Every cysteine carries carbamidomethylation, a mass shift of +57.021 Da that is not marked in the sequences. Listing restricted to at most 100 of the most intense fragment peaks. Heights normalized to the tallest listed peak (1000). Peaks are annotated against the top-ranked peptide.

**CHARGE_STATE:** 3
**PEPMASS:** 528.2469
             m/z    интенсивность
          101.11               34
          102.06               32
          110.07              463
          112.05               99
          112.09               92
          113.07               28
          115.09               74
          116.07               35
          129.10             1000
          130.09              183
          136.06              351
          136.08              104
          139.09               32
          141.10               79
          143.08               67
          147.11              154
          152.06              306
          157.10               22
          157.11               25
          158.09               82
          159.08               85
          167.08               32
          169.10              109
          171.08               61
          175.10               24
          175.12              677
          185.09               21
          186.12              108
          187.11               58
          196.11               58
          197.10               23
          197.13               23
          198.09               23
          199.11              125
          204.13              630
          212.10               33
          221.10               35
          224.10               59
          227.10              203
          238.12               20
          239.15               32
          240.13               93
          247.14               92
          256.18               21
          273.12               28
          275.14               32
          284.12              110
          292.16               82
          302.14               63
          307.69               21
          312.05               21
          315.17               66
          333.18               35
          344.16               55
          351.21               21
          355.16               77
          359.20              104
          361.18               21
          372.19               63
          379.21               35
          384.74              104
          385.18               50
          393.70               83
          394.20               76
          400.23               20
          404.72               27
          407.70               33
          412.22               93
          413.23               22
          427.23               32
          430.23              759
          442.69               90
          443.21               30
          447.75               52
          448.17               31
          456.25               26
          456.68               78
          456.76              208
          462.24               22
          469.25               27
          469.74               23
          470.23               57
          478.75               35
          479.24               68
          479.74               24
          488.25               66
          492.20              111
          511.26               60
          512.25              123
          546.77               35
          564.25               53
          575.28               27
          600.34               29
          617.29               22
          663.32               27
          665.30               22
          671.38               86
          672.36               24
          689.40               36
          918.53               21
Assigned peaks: 147.11 y1 +K, 204.13 y2 +G, 333.18 y3 +E, 430.23 y4 +P, 600.34 y6 +AV, 671.38 y7 +A, 404.72 y8^2+ +H, 292.16 b2 +KY, 456.68 b7^2+, 492.20 b8^2+ +A, 129.10 y1-18, 130.09 y1-17, 186.12 y2-18, 187.11 y2-17, 315.17 y3-18, 412.22 y4-18, 546.77 y11-98^2+, 275.14 b2-17, 462.24 b4-18, 407.70 b7-98^2+, 448.17 b7-17^2+, 443.21 b8-98^2+, 101.11 a1, 284.12 internal-PEG, 379.21 internal-HAAV, 102.06 immonium E, 110.07 immonium H, 136.08 immonium Y, 413.23 y4-18 isotope
Proposed sequence: KYTSQS(ph)HAAVPEGK - 0.60; or KYTS(ph)QSHAAVPEGK - 0.35

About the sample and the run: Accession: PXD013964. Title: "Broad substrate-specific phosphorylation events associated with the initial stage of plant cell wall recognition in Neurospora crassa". Species of origin: Neurospora crassa. Conditions of this sample: strain: FGSC 2489; genotype: wild type; medium: Vogel's salts, pre-grown on 2% sucrose; treatment: D-xylose; dose: 2 mM; time: 2 minute; extract: IMAC phosphopeptide enrichment. MS used: Q Exactive.